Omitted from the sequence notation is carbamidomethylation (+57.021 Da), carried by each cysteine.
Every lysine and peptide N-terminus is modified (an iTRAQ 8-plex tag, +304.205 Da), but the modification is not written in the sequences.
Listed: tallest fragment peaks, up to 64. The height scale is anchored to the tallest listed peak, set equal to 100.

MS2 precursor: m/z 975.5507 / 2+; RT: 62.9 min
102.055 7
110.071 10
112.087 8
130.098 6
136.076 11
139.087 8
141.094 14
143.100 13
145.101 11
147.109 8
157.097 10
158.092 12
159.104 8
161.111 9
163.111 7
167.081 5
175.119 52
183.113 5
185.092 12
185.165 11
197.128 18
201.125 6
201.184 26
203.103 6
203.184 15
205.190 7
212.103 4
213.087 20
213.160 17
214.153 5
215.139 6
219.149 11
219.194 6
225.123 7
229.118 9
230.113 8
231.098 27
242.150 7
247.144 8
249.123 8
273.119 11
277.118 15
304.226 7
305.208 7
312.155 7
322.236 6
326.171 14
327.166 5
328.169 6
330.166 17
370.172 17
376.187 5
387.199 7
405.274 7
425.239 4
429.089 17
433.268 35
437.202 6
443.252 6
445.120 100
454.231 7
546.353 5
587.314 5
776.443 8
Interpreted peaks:
175.119	y1 +R
387.199	y3 +PD
587.314	y5 +LS
433.268	b1 +Q
546.353	b2 +L
776.443	b4 +TE
158.092	y1-NH3
273.119	y2-NH3
370.172	y3-NH3
405.274	a1
312.155	internal TEV-H2O
330.166	internal TEV
376.187	internal VFE
443.252	internal LTEV
102.055	immonium E
112.087	immonium R-NH3
305.208	intact tag
Putative peptide: QLTEVLVFELSPDR
Assignment confidence: highly likely
Close rivals: none in contention
Protein: Exocyst complex component 8 (Exoc8, O54924) | Location: 380-393

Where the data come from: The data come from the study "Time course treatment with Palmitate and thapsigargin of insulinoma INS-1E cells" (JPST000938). Sample species: Rattus rattus. Conditions of this sample: material: INS-1E insulinoma cells; strain: INS-1E. Proteolysis: trypsin. The spectra come from LTQ Orbitrap Velos, and fragmentation was by HCD.